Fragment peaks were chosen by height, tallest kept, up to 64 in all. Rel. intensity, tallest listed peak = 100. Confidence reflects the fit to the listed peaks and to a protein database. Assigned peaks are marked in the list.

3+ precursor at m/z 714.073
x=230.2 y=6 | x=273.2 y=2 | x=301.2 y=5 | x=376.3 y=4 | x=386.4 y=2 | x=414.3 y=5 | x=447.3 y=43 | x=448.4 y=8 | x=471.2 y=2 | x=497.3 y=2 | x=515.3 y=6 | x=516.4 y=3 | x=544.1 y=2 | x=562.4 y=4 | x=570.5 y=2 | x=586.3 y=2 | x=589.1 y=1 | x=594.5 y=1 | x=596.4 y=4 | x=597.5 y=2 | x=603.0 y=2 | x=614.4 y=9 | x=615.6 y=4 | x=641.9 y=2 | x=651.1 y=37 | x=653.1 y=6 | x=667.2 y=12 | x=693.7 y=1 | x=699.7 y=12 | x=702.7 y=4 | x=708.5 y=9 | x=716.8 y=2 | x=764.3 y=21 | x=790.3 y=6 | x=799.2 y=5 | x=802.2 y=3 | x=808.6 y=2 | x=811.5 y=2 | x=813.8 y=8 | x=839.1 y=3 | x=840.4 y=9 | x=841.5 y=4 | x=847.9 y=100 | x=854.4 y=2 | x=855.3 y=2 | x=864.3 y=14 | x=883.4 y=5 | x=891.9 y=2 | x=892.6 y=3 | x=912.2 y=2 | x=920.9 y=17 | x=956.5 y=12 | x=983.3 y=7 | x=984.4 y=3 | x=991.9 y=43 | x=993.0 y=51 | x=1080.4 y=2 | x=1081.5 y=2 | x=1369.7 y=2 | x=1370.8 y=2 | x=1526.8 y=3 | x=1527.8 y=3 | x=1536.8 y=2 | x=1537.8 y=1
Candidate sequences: none found
Observed mass: 2139.197 Da

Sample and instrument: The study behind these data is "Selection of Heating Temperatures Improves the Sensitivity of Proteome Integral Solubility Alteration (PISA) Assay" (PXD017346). The material is from Homo sapiens. Sample conditions: material: cell line lysate. Protease used: trypsin. Fragmentation: CID; instrument: Orbitrap Fusion. The fragment scans are low resolution (about ±0.5 m/z).